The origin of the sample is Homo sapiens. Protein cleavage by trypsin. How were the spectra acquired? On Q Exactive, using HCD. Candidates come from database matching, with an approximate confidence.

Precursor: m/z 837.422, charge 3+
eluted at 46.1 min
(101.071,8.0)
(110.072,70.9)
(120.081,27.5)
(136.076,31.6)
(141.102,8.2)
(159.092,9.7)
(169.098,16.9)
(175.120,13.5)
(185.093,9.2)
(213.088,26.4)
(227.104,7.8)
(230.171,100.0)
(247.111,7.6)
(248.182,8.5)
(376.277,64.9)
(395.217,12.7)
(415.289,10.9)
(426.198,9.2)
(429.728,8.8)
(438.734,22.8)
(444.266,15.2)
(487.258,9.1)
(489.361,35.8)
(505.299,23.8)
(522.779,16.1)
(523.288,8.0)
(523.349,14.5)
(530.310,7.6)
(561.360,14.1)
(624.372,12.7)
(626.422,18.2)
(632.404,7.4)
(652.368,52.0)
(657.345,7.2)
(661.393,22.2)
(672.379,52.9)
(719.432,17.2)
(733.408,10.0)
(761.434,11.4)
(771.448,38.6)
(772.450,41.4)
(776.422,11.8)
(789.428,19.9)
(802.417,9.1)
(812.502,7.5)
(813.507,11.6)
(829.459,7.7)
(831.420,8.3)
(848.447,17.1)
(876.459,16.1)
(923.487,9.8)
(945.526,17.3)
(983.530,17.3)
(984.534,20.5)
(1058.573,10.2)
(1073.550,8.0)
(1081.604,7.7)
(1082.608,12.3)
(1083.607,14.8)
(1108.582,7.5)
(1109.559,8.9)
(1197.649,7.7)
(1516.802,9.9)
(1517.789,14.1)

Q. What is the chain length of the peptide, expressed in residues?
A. 19 residues in total.

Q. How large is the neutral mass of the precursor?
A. By the relation M = (m/z − 1.00728) × 3, M is 2509.244 Da.

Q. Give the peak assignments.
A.
- Imm-H, 110.072
- Imm-F, 120.081
- cleaved tag, 230.171
- y2, 247.111
- b5²⁺, 395.217
- b6-H2O²⁺, 429.728
- b6²⁺, 438.734
- b7²⁺, 487.258
- b3, 505.299
- b8²⁺, 522.779
- a4, 624.372
- b4, 652.368
- y4, 661.393
- a5, 761.434
- y5, 776.422
- b5, 789.428
- p-H2O³⁺, 831.420
- b6, 876.459
- y6, 923.487
- y8, 1109.559

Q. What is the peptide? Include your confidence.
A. {"(+229.16)-FGAFHSPALEDADFDGK(+229.16)PM": "99%"}